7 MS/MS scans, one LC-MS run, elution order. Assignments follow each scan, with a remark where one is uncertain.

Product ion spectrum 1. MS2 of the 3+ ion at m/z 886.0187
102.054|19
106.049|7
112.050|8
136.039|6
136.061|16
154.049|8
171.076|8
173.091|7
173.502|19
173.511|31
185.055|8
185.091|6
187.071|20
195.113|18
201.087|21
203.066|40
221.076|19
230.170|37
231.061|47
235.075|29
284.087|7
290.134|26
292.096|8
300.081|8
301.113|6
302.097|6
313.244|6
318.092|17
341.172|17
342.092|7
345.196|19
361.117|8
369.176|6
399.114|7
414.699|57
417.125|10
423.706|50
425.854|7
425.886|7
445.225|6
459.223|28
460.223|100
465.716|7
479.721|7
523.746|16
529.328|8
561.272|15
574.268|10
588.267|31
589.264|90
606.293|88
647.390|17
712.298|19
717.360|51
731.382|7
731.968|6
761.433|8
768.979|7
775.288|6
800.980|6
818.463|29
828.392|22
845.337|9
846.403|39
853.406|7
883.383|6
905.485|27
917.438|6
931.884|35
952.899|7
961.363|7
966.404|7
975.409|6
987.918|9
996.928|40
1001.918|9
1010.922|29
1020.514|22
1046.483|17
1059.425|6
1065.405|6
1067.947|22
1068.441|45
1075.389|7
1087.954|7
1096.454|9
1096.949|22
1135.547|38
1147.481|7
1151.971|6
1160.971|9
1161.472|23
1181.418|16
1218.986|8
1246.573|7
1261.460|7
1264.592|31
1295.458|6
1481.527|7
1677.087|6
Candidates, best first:
1. DDEK[+229.1629]EAEEGEDDRDSANGEDDS: confident, 99%
Precursor error: -1.4 ppm; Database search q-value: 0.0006; Protein match: Heterogeneous nuclear ribonucleoproteins C1/C2 (HNRNPC, P07910); Neutral mass: 2655.034 Da
Fragment matches:
- 106.049: y1
- 221.076: y2
- 1065.405: y10
- 1295.458: y12
- 1481.527: y14
- 231.061: b2
- 717.360: b4
- 846.403: b5
- 423.706: b5 2+
- 917.438: b6
- 459.223: b6 2+
- 1046.483: b7
- 523.746: b7 2+
- 588.267: b8 2+
- 931.884: b14 2+
- 975.409: b15 2+
- 1010.922: b16 2+
- 1067.947: b17 2+
- 1096.454: b18 2+
- 1160.971: b19 2+
- 318.092: y3-H2O
- 342.092: b3-H2O
- 828.392: b5-H2O
- 414.699: b5-H2O 2+
- 966.404: b15-H2O 2+
- 1001.918: b16-H2O 2+
- 1059.425: b17-NH3 2+
- 1087.954: b18-NH3 2+
- 1151.971: b19-H2O 2+
- 203.066: a2
- 284.087: int. GED-H2O
- 301.113: int. NGE
- 302.097: int. GED
- 417.125: int. GEDD
- 102.054: immonium E
- 230.170: whole tag
- 1068.441: b17 2+ M+1
- 1096.949: b18 2+ M+1
- 1161.472: b19 2+ M+1

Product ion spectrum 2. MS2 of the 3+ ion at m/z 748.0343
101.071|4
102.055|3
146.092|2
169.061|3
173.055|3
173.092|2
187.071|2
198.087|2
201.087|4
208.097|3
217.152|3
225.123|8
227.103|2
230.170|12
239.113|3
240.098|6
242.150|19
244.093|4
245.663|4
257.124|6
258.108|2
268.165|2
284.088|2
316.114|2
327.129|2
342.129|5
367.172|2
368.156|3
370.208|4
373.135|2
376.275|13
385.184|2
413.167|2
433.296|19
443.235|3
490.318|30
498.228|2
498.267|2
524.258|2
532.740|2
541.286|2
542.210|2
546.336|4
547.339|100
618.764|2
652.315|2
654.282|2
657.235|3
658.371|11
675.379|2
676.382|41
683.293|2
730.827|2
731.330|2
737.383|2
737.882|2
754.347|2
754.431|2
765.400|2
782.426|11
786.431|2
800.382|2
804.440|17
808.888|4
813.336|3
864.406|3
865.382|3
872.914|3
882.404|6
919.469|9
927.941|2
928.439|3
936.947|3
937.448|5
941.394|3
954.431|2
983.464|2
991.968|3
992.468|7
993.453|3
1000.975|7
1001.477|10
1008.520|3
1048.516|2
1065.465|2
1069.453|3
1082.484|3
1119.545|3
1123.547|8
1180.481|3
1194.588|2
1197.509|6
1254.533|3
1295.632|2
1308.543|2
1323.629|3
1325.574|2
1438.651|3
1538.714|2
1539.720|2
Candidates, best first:
1. LQQQQRPEDAEDGAEGGGK[+229.1629]: confident, 99%
Precursor error: -0.6 ppm; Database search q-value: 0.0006; Protein match: RNA cytosine C(5)-methyltransferase NSUN2 (NSUN2, Q08J23); Neutral mass: 2241.081 Da
Fragment matches:
- 376.275: y1
- 433.296: y2
- 217.152: y2 2+
- 490.318: y3
- 245.663: y3 2+
- 547.339: y4
- 676.382: y5
- 804.440: y7
- 919.469: y8
- 1048.516: y9
- 1119.545: y10
- 808.888: y14 2+
- 872.914: y15 2+
- 936.947: y16 2+
- 1000.975: y17 2+
- 242.150: b2
- 370.208: b3
- 498.267: b4
- 782.426: b6
- 1008.520: b8
- 1123.547: b9
- 1194.588: b10
- 1323.629: b11
- 1438.651: b12
- 658.371: y5-H2O
- 786.431: y7-H2O
- 800.382: y14-NH3 2+
- 864.406: y15-NH3 2+
- 927.941: y16-H2O 2+
- 928.439: y16-NH3 2+
- 991.968: y17-H2O 2+
- 992.468: y17-NH3 2+
- 225.123: b2-NH3
- 765.400: b6-NH3
- 754.431: a6
- 1295.632: a11
- 173.055: int. DG
- 173.092: int. AE-CO
- 187.071: int. DA
- 201.087: int. AE
- 227.103: int. PE
- 240.098: int. GAE-H2O
- 244.093: int. DGA
- 257.124: int. QQ
- 258.108: int. GAE
- 316.114: int. EDA
- 342.129: int. PED
- 373.135: int. AEDG
- 385.184: int. QQQ
- 413.167: int. PEDA
- 498.228: int. RPED
- 541.286: int. QQQR
- 542.210: int. PEDAE
- 657.235: int. PEDAED
- 101.071: immonium Q
- 102.055: immonium E
- 230.170: whole tag
- 937.448: y16 2+ M+1
- 1001.477: y17 2+ M+1

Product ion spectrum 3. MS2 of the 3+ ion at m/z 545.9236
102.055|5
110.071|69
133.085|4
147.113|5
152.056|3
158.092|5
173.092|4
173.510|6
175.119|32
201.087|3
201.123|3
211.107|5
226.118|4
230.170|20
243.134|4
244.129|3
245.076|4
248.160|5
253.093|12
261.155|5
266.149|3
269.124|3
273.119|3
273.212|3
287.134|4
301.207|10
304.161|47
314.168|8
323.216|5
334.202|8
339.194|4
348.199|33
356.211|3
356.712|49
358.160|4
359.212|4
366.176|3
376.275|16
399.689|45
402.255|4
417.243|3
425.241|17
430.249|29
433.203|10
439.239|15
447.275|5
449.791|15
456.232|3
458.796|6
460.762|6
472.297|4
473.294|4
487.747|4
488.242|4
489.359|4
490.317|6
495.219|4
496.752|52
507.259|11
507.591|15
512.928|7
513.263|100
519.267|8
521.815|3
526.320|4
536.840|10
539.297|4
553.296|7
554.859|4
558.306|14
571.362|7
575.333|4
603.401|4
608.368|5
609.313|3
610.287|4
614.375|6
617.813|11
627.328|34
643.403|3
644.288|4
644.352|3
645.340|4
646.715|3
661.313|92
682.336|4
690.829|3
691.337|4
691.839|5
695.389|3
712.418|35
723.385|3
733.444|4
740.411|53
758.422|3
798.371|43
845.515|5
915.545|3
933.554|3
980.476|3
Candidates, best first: no confident match
Neutral mass: 1634.749 Da

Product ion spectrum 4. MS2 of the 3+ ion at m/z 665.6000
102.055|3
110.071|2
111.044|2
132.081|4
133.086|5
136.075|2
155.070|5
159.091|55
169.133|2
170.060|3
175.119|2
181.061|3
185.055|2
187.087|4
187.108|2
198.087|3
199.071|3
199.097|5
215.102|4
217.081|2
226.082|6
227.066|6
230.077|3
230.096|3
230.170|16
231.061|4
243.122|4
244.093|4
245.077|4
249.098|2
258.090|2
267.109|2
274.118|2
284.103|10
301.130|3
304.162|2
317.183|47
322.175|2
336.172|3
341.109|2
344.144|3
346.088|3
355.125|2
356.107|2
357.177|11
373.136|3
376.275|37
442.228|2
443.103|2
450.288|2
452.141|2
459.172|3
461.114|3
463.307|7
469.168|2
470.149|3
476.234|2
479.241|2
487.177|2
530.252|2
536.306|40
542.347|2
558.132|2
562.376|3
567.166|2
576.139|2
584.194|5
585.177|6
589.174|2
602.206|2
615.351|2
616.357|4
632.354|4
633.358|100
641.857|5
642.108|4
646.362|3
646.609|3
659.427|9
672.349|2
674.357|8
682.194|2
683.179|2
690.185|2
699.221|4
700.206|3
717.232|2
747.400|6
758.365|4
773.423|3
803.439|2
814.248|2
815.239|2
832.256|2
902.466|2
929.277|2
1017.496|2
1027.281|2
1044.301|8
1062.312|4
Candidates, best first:
1. QDENDDDDDWNPC[+57.0215]K[+229.1629]: confident, 99%
Precursor error: -0.9 ppm; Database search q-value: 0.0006; Protein match: Importin subunit beta-1 (KPNB1, Q14974); Neutral mass: 1993.778 Da
Fragment matches:
- 376.275: y1
- 536.306: y2
- 633.358: y3
- 317.183: y3 2+
- 747.400: y4
- 244.093: b2
- 373.136: b3
- 487.177: b4
- 602.206: b5
- 717.232: b6
- 832.256: b7
- 1062.312: b9
- 615.351: y3-H2O
- 226.082: b2-H2O
- 227.066: b2-NH3
- 355.125: b3-H2O
- 356.107: b3-NH3
- 469.168: b4-H2O
- 470.149: b4-NH3
- 584.194: b5-H2O
- 585.177: b5-NH3
- 699.221: b6-H2O
- 700.206: b6-NH3
- 814.248: b7-H2O
- 815.239: b7-NH3
- 929.277: b8-H2O
- 1044.301: b9-H2O
- 217.081: int. DE-CO
- 230.077: int. ND
- 230.096: int. PC[+57.0215]-CO
- 231.061: int. DD
- 245.077: int. DE
- 258.090: int. PC[+57.0215]
- 301.130: int. WN
- 346.088: int. DDD
- 461.114: int. DDDD
- 102.055: immonium E
- 159.091: immonium W
- 230.170: whole tag

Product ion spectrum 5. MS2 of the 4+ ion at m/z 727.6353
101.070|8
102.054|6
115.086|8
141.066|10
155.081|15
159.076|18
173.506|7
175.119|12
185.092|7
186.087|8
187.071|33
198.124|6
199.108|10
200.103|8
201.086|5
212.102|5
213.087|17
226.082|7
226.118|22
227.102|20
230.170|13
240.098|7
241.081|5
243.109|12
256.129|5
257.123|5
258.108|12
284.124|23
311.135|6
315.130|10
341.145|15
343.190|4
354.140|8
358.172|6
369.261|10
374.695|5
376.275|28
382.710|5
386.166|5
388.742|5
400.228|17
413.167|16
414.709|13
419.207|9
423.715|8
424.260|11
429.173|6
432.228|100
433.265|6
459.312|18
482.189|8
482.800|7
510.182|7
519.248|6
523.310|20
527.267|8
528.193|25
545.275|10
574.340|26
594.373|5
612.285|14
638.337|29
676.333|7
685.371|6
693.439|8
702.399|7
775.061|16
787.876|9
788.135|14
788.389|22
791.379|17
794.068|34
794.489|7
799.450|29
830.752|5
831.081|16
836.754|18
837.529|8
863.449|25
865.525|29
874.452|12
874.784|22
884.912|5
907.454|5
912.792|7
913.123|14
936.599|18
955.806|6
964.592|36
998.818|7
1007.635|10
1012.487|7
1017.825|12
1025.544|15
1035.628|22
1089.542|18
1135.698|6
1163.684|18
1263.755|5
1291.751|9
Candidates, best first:
1. VLRPQVTAVAQQNQGEVPEPQDM[+15.9949]K[+229.1629]: confident, 99%
Precursor error: -0.1 ppm; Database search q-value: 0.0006; Protein match: Cytoplasmic dynein 1 heavy chain 1 (DYNC1H1, Q14204); Neutral mass: 2906.512 Da
Fragment matches:
- 376.275: y1
- 523.310: y2
- 638.337: y3
- 863.449: y5
- 432.228: y5 2+
- 1089.542: y7
- 545.275: y7 2+
- 369.261: b3
- 594.373: b5
- 693.439: b6
- 794.489: b7
- 865.525: b8
- 433.265: b8 2+
- 964.592: b9
- 482.800: b9 2+
- 1035.628: b10
- 1163.684: b11
- 1291.751: b12
- 459.312: y2-CH4SO
- 574.340: y3-CH4SO
- 702.399: y4-CH4SO
- 374.695: y4-H2O 2+
- 799.450: y5-CH4SO
- 400.228: y5-CH4SO 2+
- 423.715: y5-NH3 2+
- 1025.544: y7-CH4SO
- 388.742: b7-H2O 2+
- 424.260: b8-H2O 2+
- 837.529: a8
- 936.599: a9
- 1007.635: a10
- 1135.698: a11
- 1263.755: a12
- 315.130: int. QGE
- 341.145: int. PQD
- 429.173: int. NQGE
- 101.070: immonium Q
- 102.054: immonium E
- 230.170: whole tag

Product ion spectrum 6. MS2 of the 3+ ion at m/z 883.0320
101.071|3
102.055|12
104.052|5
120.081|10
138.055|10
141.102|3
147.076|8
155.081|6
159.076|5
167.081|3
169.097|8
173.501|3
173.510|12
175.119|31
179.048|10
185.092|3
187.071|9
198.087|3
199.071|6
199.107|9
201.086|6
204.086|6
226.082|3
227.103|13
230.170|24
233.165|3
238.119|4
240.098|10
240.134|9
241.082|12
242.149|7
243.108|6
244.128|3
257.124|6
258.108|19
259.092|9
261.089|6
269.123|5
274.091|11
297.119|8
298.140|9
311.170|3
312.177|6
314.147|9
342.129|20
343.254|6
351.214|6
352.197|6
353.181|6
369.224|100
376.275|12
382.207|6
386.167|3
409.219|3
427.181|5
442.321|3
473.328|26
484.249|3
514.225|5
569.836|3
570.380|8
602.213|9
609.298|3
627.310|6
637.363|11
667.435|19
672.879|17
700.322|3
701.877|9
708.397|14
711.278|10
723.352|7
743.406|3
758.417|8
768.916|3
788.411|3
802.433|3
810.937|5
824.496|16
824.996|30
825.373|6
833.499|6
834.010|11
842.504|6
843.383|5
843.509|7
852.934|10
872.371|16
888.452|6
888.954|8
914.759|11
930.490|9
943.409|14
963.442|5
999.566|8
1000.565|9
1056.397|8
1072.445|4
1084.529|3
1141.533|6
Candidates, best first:
1. AGEQQLSEPEDMEMEAGDTDDPPR: confident, 99%
Precursor error: +1.7 ppm; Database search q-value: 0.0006; Protein match: Ubiquitin carboxyl-terminal hydrolase 7 (USP7, Q93009); Neutral mass: 2646.074 Da
Fragment matches:
- 175.119: y1
- 369.224: y3
- 484.249: y4
- 700.322: y6
- 872.371: y8
- 943.409: y9
- 1072.445: y10
- 258.108: b3
- 386.167: b4
- 514.225: b5
- 627.310: b6
- 843.383: b8
- 351.214: y3-H2O
- 352.197: y3-NH3
- 240.098: b3-H2O
- 609.298: b6-H2O
- 825.373: b8-H2O
- 101.071: a2
- 342.129: int. PED
- 602.213: int. PEDME
- 102.055: immonium E
- 104.052: immonium M

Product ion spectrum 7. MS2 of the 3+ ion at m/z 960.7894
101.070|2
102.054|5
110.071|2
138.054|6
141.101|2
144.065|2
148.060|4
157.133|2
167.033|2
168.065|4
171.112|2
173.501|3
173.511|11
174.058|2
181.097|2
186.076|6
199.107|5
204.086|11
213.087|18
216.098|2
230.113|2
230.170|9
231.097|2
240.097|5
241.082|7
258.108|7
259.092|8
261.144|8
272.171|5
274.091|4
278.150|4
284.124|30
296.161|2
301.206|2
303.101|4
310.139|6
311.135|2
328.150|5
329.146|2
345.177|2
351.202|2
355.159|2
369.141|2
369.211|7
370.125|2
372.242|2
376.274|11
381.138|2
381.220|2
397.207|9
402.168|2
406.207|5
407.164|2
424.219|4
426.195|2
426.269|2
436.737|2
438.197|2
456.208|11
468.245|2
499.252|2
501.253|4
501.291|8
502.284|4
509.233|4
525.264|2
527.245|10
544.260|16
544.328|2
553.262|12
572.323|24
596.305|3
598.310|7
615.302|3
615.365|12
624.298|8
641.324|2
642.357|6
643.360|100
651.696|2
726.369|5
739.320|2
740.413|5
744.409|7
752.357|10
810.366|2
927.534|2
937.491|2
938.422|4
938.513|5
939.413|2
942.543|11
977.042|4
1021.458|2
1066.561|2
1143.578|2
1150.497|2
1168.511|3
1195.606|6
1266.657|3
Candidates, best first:
1. [+229.1629]-AAEAAPPTQEAQGETEPTEQAPDALE: confident, 99%
Precursor error: -1.7 ppm; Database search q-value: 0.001; Protein match: Cell cycle and apoptosis regulator protein 2 (CCAR2, Q8N163); Neutral mass: 2879.346 Da
Fragment matches:
- 148.060: y1
- 261.144: y2
- 544.260: y5
- 615.302: y6
- 301.206: b1
- 372.242: b2
- 501.291: b3
- 572.323: b4
- 643.360: b5
- 740.413: b6
- 938.513: b8
- 1066.561: b9
- 1195.606: b10
- 1266.657: b11
- 544.328: a4
- 615.365: a5
- 278.150: int. PPT-H2O
- 284.124: int. APD
- 296.161: int. PPT
- 310.139: int. TEP-H2O
- 311.135: int. QEA-H2O
- 328.150: int. TEP
- 329.146: int. QEA
- 355.159: int. APDA
- 397.207: int. PDAL
- 424.219: int. PPTQ
- 426.195: int. EQAP
- 456.208: int. PTQE
- 527.245: int. PTQEA
- 553.262: int. PPTQE
- 624.298: int. PPTQEA
- 101.070: immonium Q
- 102.054: immonium E
- 230.170: whole tag

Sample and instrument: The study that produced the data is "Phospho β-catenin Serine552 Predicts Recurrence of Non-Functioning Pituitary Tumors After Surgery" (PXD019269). The sample comes from Homo sapiens. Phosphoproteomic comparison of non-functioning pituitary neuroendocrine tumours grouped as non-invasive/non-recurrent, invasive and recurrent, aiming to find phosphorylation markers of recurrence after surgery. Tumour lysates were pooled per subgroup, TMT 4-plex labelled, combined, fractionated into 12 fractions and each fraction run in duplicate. Sample conditions: material: pituitary tumour tissue; clinical group: non-functioning pituitary tumour; extract: TiO2 phosphopeptide enrichment; tmt channels: non-invasive/non-recurrent (126), invasive (127, 129), recurrent (130); fraction: bRPLC fraction 12. Proteins were digested with trypsin. Mass spectrometer: LTQ Orbitrap. Fragmentation method: HCD.